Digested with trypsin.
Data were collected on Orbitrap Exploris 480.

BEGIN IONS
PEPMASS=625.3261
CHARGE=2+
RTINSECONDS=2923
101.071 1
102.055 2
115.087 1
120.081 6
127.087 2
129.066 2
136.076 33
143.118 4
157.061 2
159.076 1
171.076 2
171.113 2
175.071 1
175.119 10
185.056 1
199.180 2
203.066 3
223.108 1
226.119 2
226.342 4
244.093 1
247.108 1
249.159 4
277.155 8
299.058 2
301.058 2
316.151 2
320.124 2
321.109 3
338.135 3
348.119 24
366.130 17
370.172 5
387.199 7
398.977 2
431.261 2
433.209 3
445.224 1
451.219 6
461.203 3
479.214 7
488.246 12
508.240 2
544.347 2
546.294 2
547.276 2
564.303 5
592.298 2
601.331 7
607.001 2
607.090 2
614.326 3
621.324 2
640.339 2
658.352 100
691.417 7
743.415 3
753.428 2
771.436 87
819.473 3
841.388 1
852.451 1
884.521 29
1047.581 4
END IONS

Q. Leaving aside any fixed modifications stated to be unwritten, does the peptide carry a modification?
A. Yes, deamidation on N1.

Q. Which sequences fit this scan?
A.
  N(deam)SYLLGLTPDR (firm, 99%)

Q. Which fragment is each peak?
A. 136.076 [immonium Y], 143.118 [internal-LG-CO], 171.113 [internal-LG], 175.071 [a2], 175.119 [y1], 185.056 [b2-H2O], 203.066 [b2], 249.159 [internal-YL-CO], 277.155 [internal-YL], 338.135 [a3], 348.119 [b3-H2O], 366.130 [b3], 370.172 [y3-NH3], 387.199 [y3], 451.219 [a4], 461.203 [b4-H2O], 479.214 [b4], 488.246 [y4], 564.303 [a5], 592.298 [b5], 601.331 [y5], 640.339 [y6-H2O], 658.352 [y6], 753.428 [y7-H2O], 771.436 [y7], 884.521 [y8], 1047.581 [y9]